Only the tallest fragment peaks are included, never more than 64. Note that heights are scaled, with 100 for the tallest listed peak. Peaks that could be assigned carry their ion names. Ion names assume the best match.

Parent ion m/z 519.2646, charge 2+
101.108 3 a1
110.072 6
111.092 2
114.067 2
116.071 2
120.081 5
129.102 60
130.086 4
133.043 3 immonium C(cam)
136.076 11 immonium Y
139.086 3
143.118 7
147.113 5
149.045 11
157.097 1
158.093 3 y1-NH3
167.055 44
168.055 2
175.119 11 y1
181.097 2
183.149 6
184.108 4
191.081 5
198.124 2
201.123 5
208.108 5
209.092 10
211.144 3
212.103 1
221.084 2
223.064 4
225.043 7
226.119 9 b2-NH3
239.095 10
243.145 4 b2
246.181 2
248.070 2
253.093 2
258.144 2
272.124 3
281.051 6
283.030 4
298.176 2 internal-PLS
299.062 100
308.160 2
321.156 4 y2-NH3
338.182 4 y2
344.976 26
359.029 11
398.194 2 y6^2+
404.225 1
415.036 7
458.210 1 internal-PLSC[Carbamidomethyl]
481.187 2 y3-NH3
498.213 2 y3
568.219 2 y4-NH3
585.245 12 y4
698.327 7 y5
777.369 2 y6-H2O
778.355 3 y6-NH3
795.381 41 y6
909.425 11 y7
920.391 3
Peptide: KNPLSC[Carbamidomethyl]YR
Posterior probability: 99%
Modified residues: carbamidomethylation on C6; Monoisotopic mass: 1036.5124 Da; Bonds covered: 7 of 7; Organism: Rattus norvegicus; Measured neutral mass: 1036.515 Da

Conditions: The sample is from Rattus norvegicus. Conditions of this sample: method: nanoLC-MS/MS, data-dependent acquisition, label-free. Proteolysis was carried out with trypsin.